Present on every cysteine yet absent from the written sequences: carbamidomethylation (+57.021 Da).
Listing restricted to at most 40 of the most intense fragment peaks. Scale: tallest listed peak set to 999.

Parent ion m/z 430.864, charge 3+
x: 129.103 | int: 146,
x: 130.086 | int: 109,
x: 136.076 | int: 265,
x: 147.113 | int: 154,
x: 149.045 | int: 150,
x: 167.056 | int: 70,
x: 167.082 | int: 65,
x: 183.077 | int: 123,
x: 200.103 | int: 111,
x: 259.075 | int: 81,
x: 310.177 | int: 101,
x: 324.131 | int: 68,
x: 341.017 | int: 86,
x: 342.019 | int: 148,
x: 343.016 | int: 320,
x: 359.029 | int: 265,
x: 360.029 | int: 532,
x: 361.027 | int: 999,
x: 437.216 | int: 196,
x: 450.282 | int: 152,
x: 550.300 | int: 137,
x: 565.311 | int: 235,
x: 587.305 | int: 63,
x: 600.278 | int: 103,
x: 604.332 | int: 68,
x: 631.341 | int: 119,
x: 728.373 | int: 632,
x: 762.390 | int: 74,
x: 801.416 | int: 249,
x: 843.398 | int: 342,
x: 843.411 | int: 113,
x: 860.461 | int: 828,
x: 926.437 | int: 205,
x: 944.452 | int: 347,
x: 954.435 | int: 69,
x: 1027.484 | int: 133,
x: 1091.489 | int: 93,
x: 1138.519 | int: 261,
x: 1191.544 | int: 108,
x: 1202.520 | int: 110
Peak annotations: 147.11 [y1]; 450.28 [y3]; 565.31 [y4]; 728.37 [y5]; 843.40 [y6]; 944.45 [y7]; 1091.49 [y8]; 200.10 [b2]; 129.10 [y1-H2O]; 130.09 [y1-NH3]; 926.44 [y7-H2O]; 1027.48 [y8-CH4SO]; 1202.52 [y9-NH3]; 183.08 [b2-NH3]; 136.08 [imm. Y]
Plausible peptides:
1) AQM(ox)TDYDRFK | 99%
Mods: oxidation on M3 | Molecular formula: C55H83N15O19S | Theoretical neutral mass: 1289.5710 Da | Matched intensity: 37% | Bond coverage: 7 of 9 | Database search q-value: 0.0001 | Protein match: Large ribosomal subunit protein eL14 (LOC113496656, A0A7E5VUD1) | Protein positions: 102-111 | Protein's organism: Trichoplusia ni | Observed mass: 1289.570 Da

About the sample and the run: The study covers Spodoptera frugiperda and Trichoplusia ni. Conditions of this sample: strain: High Five; material: cells; extract: tryptic peptides, high pH reversed-phase prefractionated; method: MaxQuant Andromeda peak list, HCD FTMS. Protein cleavage by trypsin. These are deconvoluted peaks, so an ion of higher charge, the precursor included, can appear at its 1+ m/z.